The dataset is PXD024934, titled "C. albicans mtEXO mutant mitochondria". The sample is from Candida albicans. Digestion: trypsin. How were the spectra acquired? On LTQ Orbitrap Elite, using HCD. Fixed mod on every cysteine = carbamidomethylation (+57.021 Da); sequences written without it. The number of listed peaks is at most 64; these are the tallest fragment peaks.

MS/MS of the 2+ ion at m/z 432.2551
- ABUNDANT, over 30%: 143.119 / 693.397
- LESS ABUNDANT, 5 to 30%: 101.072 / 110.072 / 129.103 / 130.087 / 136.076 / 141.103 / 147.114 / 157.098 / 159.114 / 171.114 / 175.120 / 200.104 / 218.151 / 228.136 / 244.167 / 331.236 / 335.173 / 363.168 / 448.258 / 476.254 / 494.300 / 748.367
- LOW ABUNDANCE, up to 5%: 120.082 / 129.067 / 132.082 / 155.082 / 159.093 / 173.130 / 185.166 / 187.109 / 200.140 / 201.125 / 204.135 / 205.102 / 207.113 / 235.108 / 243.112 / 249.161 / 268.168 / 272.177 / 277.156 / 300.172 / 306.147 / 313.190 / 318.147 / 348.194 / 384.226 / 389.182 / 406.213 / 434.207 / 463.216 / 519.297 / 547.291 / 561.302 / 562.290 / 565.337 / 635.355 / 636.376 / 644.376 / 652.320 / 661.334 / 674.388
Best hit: AVGAAYLAK
Certainty: high
Modified residues: none | Share of listed intensity explained: 69% | Bond coverage: 7 of 8 | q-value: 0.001
Peak identities: 147.114 -> y1 | 218.151 -> y2 | 331.236 -> y3 | 494.300 -> y4 | 565.337 -> y5 | 636.376 -> y6 | 693.397 -> y7 | 171.114 -> b2 | 228.136 -> b3 | 129.103 -> y1-H2O | 130.087 -> y1-NH3 | 201.125 -> y2-NH3 | 143.119 -> a2 | 200.140 -> a3 | 101.072 -> GA-CO internal | 129.067 -> GA internal | 157.098 -> VG internal | 200.104 -> GAA internal | 207.113 -> AY-CO internal | 235.108 -> AY internal | 249.161 -> YL-CO internal | 277.156 -> YL internal | 306.147 -> AAY internal | 348.194 -> AYL internal | 363.168 -> GAAY internal | 136.076 -> immonium Y